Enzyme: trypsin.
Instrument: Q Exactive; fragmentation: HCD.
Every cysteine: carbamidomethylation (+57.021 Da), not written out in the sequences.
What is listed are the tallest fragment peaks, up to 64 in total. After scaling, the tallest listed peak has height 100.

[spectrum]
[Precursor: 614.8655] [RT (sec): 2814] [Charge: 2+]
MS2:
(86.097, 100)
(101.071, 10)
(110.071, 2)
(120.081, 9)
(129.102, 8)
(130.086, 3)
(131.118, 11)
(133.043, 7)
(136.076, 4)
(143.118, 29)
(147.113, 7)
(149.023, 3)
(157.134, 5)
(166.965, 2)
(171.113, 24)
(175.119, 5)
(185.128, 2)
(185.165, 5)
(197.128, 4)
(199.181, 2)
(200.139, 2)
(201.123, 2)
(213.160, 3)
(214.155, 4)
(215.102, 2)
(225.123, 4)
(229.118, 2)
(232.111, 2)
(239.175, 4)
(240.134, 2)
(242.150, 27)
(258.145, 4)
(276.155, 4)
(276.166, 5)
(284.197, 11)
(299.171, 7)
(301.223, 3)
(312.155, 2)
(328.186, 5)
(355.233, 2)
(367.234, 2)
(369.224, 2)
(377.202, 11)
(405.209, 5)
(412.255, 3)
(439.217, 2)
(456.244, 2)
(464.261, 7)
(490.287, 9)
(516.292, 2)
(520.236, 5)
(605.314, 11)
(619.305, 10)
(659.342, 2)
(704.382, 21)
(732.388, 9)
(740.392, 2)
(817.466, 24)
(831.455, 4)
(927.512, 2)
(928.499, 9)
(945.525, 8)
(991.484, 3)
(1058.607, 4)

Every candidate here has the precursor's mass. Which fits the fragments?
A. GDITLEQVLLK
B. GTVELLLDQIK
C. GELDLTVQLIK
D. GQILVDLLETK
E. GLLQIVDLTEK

GLLQIVDLTEK (E). Tally of matched b and y ions: 1 for A, 2 for B, 1 for C, 6 for D and 12 for E.

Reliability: 99%
Matched peaks: 147.113 -> y(1)+ +K, 276.155 -> y(2)+ +E, 377.202 -> y(3)+ +T, 490.287 -> y(4)+ +L, 605.314 -> y(5)+ +D, 704.382 -> y(6)+ +V, 817.466 -> y(7)+ +I, 945.525 -> y(8)+ +Q, 1058.607 -> y(9)+ +L, 171.113 -> b(2)+ +GL, 284.197 -> b(3)+ +L, 412.255 -> b(4)+ +Q, 129.102 -> y(1)-H2O+, 130.086 -> y(1)-NH3+, 258.145 -> y(2)-H2O+, 927.512 -> y(8)-H2O+, 928.499 -> y(8)-NH3+, 464.261 -> y(8)-H2O++, 143.118 -> a(2)+, 185.165 -> int(IV-CO), 201.123 -> int(DL-CO), 213.160 -> int(IV), 214.155 -> int(LQ-CO), 215.102 -> int(VD), 229.118 -> int(DL), 242.150 -> int(LQ), 328.186 -> int(IVD), 355.233 -> int(LLQ), 456.244 -> int(QIVD), 86.097 -> imm(L/I), 101.071 -> imm(Q)
Looks chimeric with: VAQVLDGGLCVIVDETR, 3+, precursor 615.33. Ions: 175.119 -> y(1)+, 276.166 -> y(2)+, 299.171 -> b(3)+, 405.209 -> y(3)+, 520.236 -> y(4)+, 619.305 -> y(5)+, 732.388 -> y(6)+, 740.392 -> b(8)+, 831.455 -> y(7)+, 991.484 -> y(8)+